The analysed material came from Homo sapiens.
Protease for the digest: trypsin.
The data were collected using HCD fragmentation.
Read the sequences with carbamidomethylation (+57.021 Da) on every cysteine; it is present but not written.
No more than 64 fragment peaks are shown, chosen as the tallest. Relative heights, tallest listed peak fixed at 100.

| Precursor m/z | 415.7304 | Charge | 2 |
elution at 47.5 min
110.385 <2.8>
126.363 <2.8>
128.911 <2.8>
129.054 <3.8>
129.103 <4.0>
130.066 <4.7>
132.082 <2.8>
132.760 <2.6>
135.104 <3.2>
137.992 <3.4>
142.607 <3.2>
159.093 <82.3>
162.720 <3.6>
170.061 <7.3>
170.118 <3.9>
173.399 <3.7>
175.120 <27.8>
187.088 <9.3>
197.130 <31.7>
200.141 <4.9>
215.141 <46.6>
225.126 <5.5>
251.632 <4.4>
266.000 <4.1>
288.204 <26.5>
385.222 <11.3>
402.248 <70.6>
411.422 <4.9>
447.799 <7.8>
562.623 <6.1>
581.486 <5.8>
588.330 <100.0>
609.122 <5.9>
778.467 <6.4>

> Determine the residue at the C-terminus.
That is arginine (R).

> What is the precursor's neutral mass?
829.446 Da; that is (m/z − 1.00728) times 2.

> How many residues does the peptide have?
Number of residues: 6.

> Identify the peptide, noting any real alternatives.
1) ELWNLR (confidence 0.90)

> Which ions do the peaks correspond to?
588.33 (y4) | 159.09 (W immonium) | 402.25 (y3) | 215.14 (a2) | 175.12 (y1) | 288.20 (y2) | 385.22 (y3-NH3) | 225.13 (b2-H2O)

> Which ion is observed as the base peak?
m/z: 588.330 | Ion: y4 | Description: the last 4 residues (WNLR), charge 1+

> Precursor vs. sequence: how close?
The deviation from the calculated m/z of 415.7296 is +1.9 ppm.

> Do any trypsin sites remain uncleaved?
No site was missed.